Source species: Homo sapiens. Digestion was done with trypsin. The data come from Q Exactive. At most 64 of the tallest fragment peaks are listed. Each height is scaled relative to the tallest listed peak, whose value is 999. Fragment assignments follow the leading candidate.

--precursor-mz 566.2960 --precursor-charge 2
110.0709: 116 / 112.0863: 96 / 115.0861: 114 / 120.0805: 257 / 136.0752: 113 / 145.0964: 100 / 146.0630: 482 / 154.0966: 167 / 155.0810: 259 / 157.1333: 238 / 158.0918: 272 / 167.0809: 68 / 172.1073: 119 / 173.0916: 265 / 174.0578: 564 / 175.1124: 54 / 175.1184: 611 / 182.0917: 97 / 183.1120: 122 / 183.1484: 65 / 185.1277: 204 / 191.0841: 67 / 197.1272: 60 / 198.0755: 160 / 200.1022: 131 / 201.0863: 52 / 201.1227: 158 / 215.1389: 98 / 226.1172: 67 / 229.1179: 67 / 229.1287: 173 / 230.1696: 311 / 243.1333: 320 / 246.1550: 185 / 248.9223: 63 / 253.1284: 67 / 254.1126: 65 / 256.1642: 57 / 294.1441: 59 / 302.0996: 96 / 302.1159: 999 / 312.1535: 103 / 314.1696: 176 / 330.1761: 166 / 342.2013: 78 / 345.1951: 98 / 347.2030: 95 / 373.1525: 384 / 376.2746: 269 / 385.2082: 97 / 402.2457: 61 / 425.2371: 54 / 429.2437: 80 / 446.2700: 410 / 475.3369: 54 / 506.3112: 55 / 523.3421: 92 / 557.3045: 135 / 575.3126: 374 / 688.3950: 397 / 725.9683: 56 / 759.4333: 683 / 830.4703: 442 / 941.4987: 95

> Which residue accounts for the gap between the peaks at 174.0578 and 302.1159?
The residue matching the gap of 128.0581 is glutamine (Q), residue mass 128.0586.

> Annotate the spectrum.
y1 +R = 175.1184; y2 +A = 246.1550; y3 +T = 347.2030; y4 +V = 446.2700; y5 +E = 575.3126; y6 +L = 688.3950; y7 +A = 759.4333; y8 +A = 830.4703; b1 +(+42.01)-M = 174.0578; b2 +Q = 302.1159; b3 +A = 373.1525; y1-NH3 = 158.0918; y2-NH3 = 229.1287; y3-NH3 = 330.1761; y4-NH3 = 429.2437; y5-H2O = 557.3045; y9-NH3 = 941.4987; a1 = 146.0630; internal-TA-CO = 145.0964; internal-TA-H2O = 155.0810; internal-AL-CO = 157.1333; internal-QA-CO = 172.1073; internal-TA = 173.0916; internal-VT-H2O = 183.1120; internal-AL = 185.1277; internal-QA = 200.1022; internal-VT = 201.1227; internal-LE-CO = 215.1389; internal-EV = 229.1179; internal-LE = 243.1333; internal-AAL = 256.1642; internal-ALE = 314.1696; internal-LEV = 342.2013; internal-AALE = 385.2082; imm R-NH3 = 112.0863

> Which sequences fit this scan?
(+42.01)-MQAALEVTAR
How sure: secure, 99%

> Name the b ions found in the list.
b1, b2 and b3.

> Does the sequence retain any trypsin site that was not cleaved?
There are none.

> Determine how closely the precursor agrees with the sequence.
The deviation from the calculated m/z of 566.2950 is +1.8 ppm.

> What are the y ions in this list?
y1, y2, y3, y4, y5, y6, y7 and y8.